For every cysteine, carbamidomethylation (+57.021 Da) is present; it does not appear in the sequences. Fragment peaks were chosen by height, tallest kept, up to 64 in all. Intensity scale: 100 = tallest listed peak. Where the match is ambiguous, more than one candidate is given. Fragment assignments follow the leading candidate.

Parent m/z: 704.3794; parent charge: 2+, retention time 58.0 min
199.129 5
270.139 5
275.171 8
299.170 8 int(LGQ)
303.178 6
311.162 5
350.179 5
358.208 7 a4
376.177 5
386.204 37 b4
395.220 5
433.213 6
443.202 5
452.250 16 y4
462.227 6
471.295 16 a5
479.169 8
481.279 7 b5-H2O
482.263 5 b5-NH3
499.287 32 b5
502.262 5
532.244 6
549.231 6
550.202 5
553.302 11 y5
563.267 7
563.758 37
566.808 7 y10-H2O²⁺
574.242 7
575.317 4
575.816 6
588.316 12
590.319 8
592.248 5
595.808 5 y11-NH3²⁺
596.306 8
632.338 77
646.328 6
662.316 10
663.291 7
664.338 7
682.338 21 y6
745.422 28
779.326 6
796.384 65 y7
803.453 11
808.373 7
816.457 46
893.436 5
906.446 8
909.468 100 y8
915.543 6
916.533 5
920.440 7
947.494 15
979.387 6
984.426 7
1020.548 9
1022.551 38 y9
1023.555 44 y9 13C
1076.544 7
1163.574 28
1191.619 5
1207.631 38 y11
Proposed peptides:
1. SLGQIINETGFTK, confident
Mods: none | Theoretical neutral mass: 1406.7405 Da | Error: +2.6 ppm | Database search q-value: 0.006 | Protein match: Mitochondrial carrier protein (BJG266_LOCUS12675, A0A814CL65) | Protein positions: 278-290

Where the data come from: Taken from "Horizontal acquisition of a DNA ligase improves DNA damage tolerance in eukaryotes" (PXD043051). Species sampled: Adineta vaga. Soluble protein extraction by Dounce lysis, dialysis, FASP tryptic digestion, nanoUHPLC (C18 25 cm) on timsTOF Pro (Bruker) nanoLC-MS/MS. Sample details: material: whole animal soluble protein extract. Protease: trypsin. The experiment used timsTOF Pro as its mass spectrometer.